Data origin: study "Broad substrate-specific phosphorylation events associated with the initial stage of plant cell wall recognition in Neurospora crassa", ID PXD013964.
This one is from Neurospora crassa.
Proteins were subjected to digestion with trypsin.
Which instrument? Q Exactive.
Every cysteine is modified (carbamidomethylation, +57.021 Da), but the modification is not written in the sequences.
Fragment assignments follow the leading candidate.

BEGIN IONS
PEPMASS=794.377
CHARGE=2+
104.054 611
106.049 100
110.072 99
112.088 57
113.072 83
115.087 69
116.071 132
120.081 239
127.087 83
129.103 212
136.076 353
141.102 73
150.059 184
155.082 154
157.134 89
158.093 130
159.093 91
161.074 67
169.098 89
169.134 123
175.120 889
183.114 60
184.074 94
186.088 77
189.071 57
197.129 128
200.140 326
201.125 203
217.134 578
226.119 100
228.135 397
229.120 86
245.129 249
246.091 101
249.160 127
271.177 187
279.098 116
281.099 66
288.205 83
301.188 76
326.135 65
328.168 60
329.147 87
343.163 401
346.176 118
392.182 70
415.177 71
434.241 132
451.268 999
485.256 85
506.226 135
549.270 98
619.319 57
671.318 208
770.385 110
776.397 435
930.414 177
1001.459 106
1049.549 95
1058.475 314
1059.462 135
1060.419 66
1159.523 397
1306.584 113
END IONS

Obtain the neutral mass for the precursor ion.
1586.739 Da, obtained as 2 × (m/z − 1.00728).

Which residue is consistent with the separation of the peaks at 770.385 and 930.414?
The peaks are 160.029 apart, matching cysteine (C) with carbamidomethylation with residue mass 160.031.

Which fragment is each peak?
175.12 y1
485.26 y3
671.32 y5
770.39 y6
930.41 y7
1001.46 y8
1058.48 y9
1159.52 y10
1306.58 y11
158.09 y1-NH3
157.13 a2
328.17 int(PFT-H2O)
346.18 int(PFT)
112.09 Imm-R-NH3
120.08 Imm-F
136.08 Imm-Y

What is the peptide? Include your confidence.
LAPFTGACVGEYFR
Confidence: near certain